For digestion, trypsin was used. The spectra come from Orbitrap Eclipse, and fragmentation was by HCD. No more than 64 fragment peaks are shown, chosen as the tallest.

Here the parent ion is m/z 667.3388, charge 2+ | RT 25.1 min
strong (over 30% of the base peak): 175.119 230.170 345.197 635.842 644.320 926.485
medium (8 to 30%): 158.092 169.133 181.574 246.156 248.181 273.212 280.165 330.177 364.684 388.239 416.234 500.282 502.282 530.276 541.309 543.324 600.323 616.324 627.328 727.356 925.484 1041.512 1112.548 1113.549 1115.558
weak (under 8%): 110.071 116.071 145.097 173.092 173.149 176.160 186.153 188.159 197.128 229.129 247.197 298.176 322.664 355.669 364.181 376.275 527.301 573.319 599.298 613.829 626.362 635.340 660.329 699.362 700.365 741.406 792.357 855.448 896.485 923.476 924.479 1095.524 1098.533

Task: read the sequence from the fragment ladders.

The neutral mass is 1332.663 Da for the 2+ precursor at m/z 667.3388.

y ions in order from the C-terminus, measured from water plus a proton (19.018):
y1 175.119: +156.101 = R
y2 246.156: +71.037 = A
y(n) 543.324: +297.168 = a stretch that the mass alone does not identify
Last y ion to whole peptide (MH+): 790.35 = a stretch that the mass alone does not identify

Start at 1.007 (a proton) and follow the b series from the N-terminus:
b1 345.197: +344.190 = D with the terminal +229.16
b2 416.234: +71.037 = A
b3 530.276: +114.042 = N
b4 644.320: +114.044 = N

Given the precursor mass, the b ion at 644.320 and the y ion at 543.324 break bonds that are 147.03 apart: M(+15.99)

Sequence with mass gaps: (+229.16)-DANNM(+15.99)[297.168]AR.

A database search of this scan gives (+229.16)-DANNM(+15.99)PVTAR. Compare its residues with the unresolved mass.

Gap 297.168 -> PVT (297.169)
Calculated mass 1332.666 Da; observed 1332.663 Da.

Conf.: very high
Peak identities:
158.092,y1-NH3
175.119,y1
229.129,y2-NH3
230.170,whole tag
246.156,y2
280.165,int(PVT-H2O)
298.176,int(PVT)
330.177,y3-NH3
345.197,b1
388.239,a2
416.234,b2
502.282,a3
530.276,b3
543.324,y5
616.324,a4
626.362,y6-CH4SO
635.340,precursor-CH4SO(2+)
644.320,b4
727.356,b5-CH4SO
923.476,b7-CH4SO
925.484,y9-CH4SO